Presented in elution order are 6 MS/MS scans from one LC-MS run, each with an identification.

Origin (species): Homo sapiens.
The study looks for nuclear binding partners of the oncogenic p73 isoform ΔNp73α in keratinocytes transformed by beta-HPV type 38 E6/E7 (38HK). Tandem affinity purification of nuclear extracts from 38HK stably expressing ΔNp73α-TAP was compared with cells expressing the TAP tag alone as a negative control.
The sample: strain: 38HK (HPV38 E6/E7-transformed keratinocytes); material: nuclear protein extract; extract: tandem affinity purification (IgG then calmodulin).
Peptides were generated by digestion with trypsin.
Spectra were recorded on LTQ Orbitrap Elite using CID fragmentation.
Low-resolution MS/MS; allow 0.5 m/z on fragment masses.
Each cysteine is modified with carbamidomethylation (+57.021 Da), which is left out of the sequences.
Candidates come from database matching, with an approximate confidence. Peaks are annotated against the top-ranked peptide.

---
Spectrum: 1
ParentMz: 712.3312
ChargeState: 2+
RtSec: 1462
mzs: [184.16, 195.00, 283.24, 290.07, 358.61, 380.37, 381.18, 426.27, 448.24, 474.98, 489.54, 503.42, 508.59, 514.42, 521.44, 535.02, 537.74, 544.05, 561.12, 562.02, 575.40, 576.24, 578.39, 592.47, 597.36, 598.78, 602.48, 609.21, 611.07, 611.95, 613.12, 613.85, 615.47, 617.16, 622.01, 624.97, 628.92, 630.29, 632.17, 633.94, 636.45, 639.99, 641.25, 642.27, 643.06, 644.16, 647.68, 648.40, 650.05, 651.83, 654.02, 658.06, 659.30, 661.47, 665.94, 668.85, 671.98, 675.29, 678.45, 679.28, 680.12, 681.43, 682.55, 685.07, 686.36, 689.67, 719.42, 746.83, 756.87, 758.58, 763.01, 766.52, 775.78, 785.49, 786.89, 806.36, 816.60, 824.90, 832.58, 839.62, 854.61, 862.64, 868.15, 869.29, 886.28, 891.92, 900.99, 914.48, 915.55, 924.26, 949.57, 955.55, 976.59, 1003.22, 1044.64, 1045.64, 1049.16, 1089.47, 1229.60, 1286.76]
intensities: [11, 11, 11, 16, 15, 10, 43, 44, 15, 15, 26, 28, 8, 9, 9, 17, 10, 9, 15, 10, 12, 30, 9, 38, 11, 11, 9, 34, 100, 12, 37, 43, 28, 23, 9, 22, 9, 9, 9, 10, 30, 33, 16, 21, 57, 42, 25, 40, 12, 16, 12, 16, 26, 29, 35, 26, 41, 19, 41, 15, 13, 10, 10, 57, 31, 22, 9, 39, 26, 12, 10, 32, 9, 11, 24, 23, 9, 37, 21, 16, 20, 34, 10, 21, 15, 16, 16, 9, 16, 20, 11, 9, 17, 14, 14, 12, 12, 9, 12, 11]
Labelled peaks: 448.24 y4, 719.42 y6 +RD, 832.58 y7 +L, 1044.64 y9 +PD, 1229.60 y11 +AN, 615.47 y11(2+), 1286.76 y12 +G, 195.00 b2 +HG, 592.47 b6, 976.59 b9 +LRD, 611.07 b11(2+) +ED
Putative peptide: HGANPDLRDEDGK
Confidence: 90%
Molecular formula: C57H90N20O23
Calculated monoisotopic mass: 1422.6488 Da
Error: -0.6 ppm
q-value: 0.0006
Species: Homo sapiens
Measured neutral mass: 1422.648 Da

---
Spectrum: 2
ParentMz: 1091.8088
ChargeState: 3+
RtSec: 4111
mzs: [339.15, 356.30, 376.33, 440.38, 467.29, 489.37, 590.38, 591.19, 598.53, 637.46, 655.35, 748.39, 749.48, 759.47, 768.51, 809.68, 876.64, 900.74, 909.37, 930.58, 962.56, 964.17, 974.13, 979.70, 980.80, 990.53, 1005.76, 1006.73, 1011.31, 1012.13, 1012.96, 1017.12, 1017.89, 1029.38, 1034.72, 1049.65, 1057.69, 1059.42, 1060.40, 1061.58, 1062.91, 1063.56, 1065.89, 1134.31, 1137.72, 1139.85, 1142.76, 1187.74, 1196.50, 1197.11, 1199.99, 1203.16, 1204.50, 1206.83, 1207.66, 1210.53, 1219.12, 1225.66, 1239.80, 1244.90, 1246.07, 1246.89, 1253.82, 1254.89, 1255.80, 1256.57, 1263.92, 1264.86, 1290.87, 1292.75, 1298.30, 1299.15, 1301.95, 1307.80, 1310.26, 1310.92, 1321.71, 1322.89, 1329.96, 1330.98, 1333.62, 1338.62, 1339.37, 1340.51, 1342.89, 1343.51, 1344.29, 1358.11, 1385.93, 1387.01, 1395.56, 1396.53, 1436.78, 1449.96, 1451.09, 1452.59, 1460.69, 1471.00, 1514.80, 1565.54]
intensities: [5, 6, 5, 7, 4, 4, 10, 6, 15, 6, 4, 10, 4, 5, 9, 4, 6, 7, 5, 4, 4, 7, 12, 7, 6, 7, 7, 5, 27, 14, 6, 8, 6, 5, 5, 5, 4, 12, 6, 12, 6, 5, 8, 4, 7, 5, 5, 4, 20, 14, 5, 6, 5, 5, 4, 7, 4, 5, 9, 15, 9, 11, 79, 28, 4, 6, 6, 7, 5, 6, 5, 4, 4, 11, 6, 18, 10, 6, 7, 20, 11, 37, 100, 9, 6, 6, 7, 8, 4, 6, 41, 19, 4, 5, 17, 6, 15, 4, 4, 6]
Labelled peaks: 376.33 y3 +NDK, 489.37 y4 +L, 590.38 y5 +T, 748.39 y7 +SA, 876.64 y8 +Q, 990.53 y9 +N, 1321.71 y12 +DDT, 1436.78 y13 +D, 1017.12 y18(2+), 1253.82 y22(2+), 1310.26 y23(2+) +I, 1338.62 y24(2+) +G, 1395.56 y25(2+) +L, 1011.31 y27(3+) +LE, 356.30 b3 +ELL, 598.53 b5 +EL, 655.35 b6 +G, 768.51 b7 +I, 1034.72 b18(2+), 1142.76 b20(2+) +DT, 467.29 b4-18, 637.46 b6-18, 1333.62 b24-18(2+), 749.48 y7 isotope, 1322.89 y12 isotope
Putative peptide: ELLELGIDNEDSEHENDDDTNQSATLNDK
Confidence: 99%
Molecular formula: C131H205N37O61
Calculated monoisotopic mass: 3272.4077 Da
Error: -0.9 ppm
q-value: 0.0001
Species: Homo sapiens
Measured neutral mass: 3272.405 Da

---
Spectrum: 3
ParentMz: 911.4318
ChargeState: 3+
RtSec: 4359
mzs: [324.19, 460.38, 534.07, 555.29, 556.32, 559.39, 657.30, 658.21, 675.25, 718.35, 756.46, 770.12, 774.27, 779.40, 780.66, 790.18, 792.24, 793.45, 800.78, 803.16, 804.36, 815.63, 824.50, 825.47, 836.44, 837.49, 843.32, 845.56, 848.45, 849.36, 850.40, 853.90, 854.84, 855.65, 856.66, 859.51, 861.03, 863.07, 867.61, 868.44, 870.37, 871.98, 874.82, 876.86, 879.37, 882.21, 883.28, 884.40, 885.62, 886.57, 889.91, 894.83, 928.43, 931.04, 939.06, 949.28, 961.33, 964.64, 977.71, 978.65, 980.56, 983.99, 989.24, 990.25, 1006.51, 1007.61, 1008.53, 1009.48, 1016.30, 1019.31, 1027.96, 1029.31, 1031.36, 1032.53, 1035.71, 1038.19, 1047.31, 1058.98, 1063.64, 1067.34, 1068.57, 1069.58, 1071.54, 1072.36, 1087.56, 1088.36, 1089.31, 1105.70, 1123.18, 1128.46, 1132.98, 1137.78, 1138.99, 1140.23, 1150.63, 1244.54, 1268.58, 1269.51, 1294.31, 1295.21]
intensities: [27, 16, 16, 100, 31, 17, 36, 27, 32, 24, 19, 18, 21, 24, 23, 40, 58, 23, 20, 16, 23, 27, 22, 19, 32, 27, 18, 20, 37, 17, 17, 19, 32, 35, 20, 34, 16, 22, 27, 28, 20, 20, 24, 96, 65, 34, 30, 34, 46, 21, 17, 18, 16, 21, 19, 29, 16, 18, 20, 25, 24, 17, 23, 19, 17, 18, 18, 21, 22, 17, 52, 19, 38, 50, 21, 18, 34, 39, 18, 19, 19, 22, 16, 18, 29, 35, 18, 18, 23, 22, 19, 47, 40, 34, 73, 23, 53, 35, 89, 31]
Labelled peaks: 460.38 y4, 559.39 y5 +V, 779.40 y7 +GY, 836.44 y8 +G, 980.56 y19(2+), 977.71 b20(2+), 1087.56 b22(2+) +GY, 1067.34 y10 or y21(2+)
Putative peptide: ADVNAQSSTGNTALTYACAGGYVDVVK
Confidence: 90%
Molecular formula: C115H182N32O43S
Calculated monoisotopic mass: 2731.2759 Da
Error: -0.9 ppm
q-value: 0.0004
Species: Homo sapiens
Measured neutral mass: 2731.274 Da

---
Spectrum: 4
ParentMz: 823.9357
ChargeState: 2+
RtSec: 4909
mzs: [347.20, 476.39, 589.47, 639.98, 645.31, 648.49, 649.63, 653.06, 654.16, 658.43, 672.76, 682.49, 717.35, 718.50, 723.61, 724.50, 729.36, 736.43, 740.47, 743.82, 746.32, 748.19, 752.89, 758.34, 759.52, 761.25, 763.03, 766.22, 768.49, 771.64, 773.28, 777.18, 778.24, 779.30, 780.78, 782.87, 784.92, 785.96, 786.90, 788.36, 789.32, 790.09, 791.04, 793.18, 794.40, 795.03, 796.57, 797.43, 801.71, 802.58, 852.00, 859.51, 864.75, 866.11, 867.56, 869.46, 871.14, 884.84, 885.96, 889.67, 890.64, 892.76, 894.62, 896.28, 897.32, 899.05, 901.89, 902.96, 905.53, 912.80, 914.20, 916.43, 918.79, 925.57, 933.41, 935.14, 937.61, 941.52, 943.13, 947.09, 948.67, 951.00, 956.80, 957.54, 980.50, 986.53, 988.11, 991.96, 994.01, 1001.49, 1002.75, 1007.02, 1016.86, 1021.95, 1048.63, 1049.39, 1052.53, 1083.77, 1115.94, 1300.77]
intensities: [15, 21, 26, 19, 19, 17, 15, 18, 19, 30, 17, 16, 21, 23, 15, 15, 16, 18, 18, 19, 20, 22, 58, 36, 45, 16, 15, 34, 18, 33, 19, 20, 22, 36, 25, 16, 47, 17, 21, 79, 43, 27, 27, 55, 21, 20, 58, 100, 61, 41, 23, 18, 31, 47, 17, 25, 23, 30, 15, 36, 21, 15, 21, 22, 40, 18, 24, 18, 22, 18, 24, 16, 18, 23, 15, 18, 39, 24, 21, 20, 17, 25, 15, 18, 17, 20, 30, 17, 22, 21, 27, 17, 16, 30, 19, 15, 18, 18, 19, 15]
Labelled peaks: 347.20 y3 +SIK, 476.39 y4 +E, 589.47 y5 +L, 717.35 y6 +Q, 788.36 y7 +A, 889.67 y8 +T, 1002.75 y9 +L, 645.31 b5, 758.34 b6 +L, 859.51 b7 +T, 1300.77 b11, 740.47 b6-18, 789.32 y7 isotope, 890.64 y8 isotope
Putative peptide: CEELLLTAQLESIK
Confidence: 90%
Molecular formula: C71H123N17O25S
Calculated monoisotopic mass: 1645.8597 Da
Error: -1.7 ppm
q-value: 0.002
Species: Homo sapiens
Measured neutral mass: 1645.857 Da

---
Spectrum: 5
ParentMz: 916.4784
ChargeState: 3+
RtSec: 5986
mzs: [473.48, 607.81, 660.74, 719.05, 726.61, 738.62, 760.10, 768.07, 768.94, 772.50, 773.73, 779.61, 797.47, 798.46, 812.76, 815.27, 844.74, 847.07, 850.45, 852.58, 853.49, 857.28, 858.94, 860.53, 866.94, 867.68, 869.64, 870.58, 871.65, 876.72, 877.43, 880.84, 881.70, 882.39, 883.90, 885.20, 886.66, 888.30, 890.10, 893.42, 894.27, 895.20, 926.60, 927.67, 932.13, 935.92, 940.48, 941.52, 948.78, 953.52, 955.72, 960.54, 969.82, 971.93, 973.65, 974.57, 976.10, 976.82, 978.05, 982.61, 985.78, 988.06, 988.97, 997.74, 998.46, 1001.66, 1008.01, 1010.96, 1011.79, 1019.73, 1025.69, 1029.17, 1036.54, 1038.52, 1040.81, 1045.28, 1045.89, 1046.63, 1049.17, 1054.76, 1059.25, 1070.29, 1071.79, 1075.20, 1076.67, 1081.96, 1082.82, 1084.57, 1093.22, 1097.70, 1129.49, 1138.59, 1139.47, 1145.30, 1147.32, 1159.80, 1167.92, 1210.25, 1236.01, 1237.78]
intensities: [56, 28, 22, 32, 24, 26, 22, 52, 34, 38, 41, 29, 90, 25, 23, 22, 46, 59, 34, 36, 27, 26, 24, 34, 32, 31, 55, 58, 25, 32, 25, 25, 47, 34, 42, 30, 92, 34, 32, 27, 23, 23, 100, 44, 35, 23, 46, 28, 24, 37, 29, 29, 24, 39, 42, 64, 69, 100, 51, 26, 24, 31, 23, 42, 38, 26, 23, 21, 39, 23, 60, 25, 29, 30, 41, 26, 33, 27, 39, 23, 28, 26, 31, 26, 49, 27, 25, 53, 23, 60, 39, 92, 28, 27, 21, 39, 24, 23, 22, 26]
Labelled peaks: 473.48 y5, 772.50 y7 +LW, 869.64 y8 +P, 926.60 y9 +G, 997.74 y10 +A, 976.10 y18(2+), 1011.79 y19(2+) +A, 1147.32 y22(2+) +LGT, 726.61 b8, 797.47 b9 +A, 768.07 b15(2+), 940.48 b19(2+), 1045.28 b21(2+) +PL, 1138.59 b22(2+) +W, 779.61 b9-18, 798.46 b9 isotope
Putative peptide: VQLGGLGTAPLNQWVSEAGPLWGGPDK
Confidence: 90%
Molecular formula: C125H191N33O37
Calculated monoisotopic mass: 2746.4079 Da
Error: +2.0 ppm
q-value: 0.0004
Species: Homo sapiens
Measured neutral mass: 2746.413 Da

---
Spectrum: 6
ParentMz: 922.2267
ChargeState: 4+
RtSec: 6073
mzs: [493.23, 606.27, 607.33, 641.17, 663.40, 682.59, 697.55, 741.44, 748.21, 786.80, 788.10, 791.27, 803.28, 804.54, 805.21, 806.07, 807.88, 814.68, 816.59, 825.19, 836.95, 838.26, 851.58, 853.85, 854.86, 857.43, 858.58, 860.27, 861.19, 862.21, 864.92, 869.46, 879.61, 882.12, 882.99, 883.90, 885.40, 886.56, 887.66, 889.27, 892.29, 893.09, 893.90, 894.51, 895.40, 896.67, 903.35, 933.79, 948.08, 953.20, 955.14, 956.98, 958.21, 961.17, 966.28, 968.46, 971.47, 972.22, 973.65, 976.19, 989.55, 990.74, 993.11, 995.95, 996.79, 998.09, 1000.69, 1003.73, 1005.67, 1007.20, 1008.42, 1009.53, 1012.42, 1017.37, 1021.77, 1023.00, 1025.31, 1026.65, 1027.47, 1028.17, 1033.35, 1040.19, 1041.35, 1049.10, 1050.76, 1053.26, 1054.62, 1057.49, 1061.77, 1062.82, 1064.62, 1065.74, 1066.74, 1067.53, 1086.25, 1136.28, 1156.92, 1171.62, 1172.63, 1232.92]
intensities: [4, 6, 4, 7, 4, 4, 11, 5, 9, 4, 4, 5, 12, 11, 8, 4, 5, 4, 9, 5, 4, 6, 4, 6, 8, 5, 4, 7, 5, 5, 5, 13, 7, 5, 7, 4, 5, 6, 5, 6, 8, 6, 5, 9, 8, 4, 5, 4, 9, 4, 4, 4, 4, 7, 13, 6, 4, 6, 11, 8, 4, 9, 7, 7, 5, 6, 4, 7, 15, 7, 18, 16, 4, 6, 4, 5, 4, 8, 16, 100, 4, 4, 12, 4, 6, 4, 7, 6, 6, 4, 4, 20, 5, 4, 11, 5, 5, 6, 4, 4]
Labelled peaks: 748.21 y14(2+), 804.54 y15(2+) +L, 493.23 b4, 606.27 b5 +L, 663.40 b6 +G, 791.27 b8 +GA, 990.74 b19(2+), 697.55 y13(2+) or y20-18(3+)
Putative peptide: DDDFLGGAECSLGQIVSSQVLTLPLM(+15.99)LKPGKPAGR
Confidence: 98%
Molecular formula: C160H265N43O52S2
Calculated monoisotopic mass: 3684.8855 Da
Error: -2.1 ppm
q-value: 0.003
Species: Homo sapiens
Measured neutral mass: 3684.878 Da